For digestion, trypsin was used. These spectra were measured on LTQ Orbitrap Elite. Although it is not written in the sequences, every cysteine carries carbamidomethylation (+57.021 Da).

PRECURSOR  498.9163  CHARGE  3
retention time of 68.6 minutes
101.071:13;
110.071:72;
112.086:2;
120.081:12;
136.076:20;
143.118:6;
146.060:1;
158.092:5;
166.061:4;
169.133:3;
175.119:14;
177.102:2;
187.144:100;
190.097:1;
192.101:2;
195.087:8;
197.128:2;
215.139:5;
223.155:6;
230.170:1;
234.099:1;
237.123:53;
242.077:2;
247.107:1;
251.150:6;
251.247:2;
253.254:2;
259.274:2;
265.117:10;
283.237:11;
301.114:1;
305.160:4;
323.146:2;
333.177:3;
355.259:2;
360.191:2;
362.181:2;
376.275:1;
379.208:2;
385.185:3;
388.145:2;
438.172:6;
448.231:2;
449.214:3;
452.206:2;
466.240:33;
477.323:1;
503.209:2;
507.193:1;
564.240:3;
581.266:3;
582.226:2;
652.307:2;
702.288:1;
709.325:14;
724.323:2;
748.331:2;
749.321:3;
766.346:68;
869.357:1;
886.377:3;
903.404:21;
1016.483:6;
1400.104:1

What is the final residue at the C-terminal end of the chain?
The residue is arginine (R).

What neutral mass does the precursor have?
1493.727 Da, i.e. (m/z − 1.00728) × 3.

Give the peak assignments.
| m/z | ion |
|---|---|
| 175.119 | y1 |
| 379.208 | y3 |
| 466.240 | y4 |
| 581.266 | y5 |
| 652.307 | y6 |
| 709.325 | y7 |
| 766.346 | y8 |
| 903.404 | y9 |
| 452.206 | y9²⁺ |
| 1016.483 | y10 |
| 215.139 | b2 |
| 158.092 | y1-NH3 |
| 305.160 | y2-NH3 |
| 362.181 | y3-NH3 |
| 448.231 | y4-H2O |
| 449.214 | y4-NH3 |
| 564.240 | y5-NH3 |
| 748.331 | y8-H2O |
| 749.321 | y8-NH3 |
| 886.377 | y9-NH3 |
| 197.128 | b2-H2O |
| 187.144 | a2 |
| 195.087 | HG internal |
| 223.155 | LH-CO internal |
| 237.123 | TY-CO internal |
| 247.107 | TY-H2O internal |
| 251.150 | LH internal |
| 265.117 | TY internal |
| 301.114 | GGAD internal |
| 323.146 | HGGA internal |
| 110.071 | immonium H |
| 112.086 | immonium R-NH3 |
| 120.081 | immonium F |
| 136.076 | immonium Y |

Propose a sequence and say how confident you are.
TITYLHGGADSGFR 99%

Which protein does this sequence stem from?
Actin-modulator (MGAL_10B052904, A0A8B6HHG6), residues 143 to 156.